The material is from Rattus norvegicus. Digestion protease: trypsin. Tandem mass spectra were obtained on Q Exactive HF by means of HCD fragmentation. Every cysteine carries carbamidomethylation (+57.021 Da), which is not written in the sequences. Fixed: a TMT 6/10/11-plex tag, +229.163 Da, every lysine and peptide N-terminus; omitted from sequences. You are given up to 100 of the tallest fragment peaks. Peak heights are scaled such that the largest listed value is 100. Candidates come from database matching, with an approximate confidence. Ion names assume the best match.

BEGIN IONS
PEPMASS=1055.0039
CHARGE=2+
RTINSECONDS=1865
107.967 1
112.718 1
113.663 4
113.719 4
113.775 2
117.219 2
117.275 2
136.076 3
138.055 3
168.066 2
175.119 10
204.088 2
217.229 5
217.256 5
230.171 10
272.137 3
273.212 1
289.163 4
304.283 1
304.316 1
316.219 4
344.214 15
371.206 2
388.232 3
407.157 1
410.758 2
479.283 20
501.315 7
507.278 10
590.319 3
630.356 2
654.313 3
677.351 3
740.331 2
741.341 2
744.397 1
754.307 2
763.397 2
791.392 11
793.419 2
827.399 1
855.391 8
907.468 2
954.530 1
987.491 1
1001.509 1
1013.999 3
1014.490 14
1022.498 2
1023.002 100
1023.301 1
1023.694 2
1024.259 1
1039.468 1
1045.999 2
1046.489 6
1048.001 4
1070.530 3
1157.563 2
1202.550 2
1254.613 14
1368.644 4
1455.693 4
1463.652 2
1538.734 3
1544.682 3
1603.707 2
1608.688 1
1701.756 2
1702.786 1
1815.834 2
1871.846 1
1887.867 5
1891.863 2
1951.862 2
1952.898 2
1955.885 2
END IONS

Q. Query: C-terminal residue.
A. The residue is arginine (R).

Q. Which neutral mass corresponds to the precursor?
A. In daltons, 2107.993, from (m/z − 1.00728) × 2.

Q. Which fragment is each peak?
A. y1 (175.119) | y2 (289.163) | y3 (388.232) | y4 (501.315) | y5 (630.356) | y6 (793.419) | y7 (907.468) | y8 (1070.530) | y9 (1157.563) | y10 (1254.613) | y12 (1455.693) | b1 (344.214) | b2 (507.278) | b3 (654.313) | b4 (741.341) | b5 (855.391) | b7 (1039.468) | b11 (1608.688) | y2-NH3 (272.137) | y3-NH3 (371.206) | y13-CH4SO (1538.734) | b3-CH4SO (590.319) | b4-CH4SO (677.351) | b5-CH4SO (791.392) | b11-CH4SO (1544.682) | a1 (316.219) | a2 (479.283) | a5 (827.399) | p-CH4SO++ (1023.002) | p-H2O++ (1045.999) | p-NH3++ (1046.489) | internal-NYE (407.157) | internal-PSYNYE (754.307) | Imm-Y (136.076) | whole tag (230.171)

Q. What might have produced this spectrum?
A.
* NYM[+15.9949]SNPSYNYEIVNR - near certain

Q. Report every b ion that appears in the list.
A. b1, b2, b3, b4, b5, b7 and b11.

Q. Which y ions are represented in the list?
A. y1, y2, y3, y4, y5, y6, y7, y8, y9, y10 and y12.